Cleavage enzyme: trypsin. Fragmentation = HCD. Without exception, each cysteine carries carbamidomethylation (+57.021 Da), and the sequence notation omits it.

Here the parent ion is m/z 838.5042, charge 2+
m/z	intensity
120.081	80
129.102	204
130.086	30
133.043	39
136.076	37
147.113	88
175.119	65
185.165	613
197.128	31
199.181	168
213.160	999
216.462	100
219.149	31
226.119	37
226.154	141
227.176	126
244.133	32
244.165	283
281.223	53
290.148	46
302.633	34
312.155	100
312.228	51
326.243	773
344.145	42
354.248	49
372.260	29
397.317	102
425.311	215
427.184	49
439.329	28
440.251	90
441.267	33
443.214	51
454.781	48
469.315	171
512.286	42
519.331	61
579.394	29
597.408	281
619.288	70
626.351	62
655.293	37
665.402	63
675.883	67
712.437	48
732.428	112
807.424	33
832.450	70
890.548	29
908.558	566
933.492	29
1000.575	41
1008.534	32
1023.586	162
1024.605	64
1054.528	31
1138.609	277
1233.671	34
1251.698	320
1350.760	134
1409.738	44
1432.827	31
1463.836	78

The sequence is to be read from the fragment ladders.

Precursor m/z 838.5042 at 2+ works out to 1674.994 Da neutral mass.

y ions read from the C-terminal end; the starting point is water plus a proton (19.018):
y1 147.113: +128.095 = K
y2 244.165: +97.052 = P
y3 372.260: +128.095 = K
y4 469.315: +97.055 = P
y5 597.408: +128.093 = K
y6 712.437: +115.029 = D
y8 908.558: +196.121 = a gap, perhaps P + V
y9 1023.586: +115.028 = D
y10 1138.609: +115.023 = D
y11 1251.698: +113.089 = L/I
y12 1350.760: +99.062 = V
y13 1463.836: +113.076 = L/I
From: last y ion; to: whole peptide (MH+); difference: 212.17 = a gap, perhaps L/I + V

b ladder, starting at 1.007 for a proton, read from the N-terminus:
b2 213.160: +212.153 = a gap, perhaps L/I + V
b3 326.243: +113.083 = L/I
b4 425.311: +99.068 = V
b(n) 1432.827: +1007.516 = an open gap
Delta mass, final b ion to full peptide (MH+ minus water): 225.16 = a gap, perhaps K + P

Combined: <212.153>LVLDD<196.121>DKPKPK. These steps give only the mass of each gap. Read L as L or I.

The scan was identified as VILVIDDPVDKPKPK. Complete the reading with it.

212.153 = VI (calculated 212.152)
196.121 = PV (calculated 196.121)
The whole peptide comes to 1674.992 Da, against 1674.994 measured.

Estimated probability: 0.99
Annotated peaks: 147.113 y1, 244.165 y2, 372.260 y3, 469.315 y4, 597.408 y5, 712.437 y6, 908.558 y8, 454.781 y8^2+, 1023.586 y9, 1138.609 y10, 1251.698 y11, 626.351 y11^2+, 1350.760 y12, 675.883 y12^2+, 1463.836 y13, 732.428 y13^2+, 213.160 b2, 326.243 b3, 425.311 b4, 1432.827 b13, 129.102 y1-H2O, 130.086 y1-NH3, 226.154 y2-H2O, 354.248 y3-H2O, 890.548 y8-H2O, 1233.671 y11-H2O, 185.165 a2, 397.317 a4, 197.128 internal PV, 199.181 internal IL-CO, 227.176 internal IL, 312.155 internal DPV, 344.145 internal IDD, 427.184 internal DDPV, 439.329 internal ILVI, 440.251 internal PVDK, 443.214 internal VIDD, 665.402 internal PVDKPK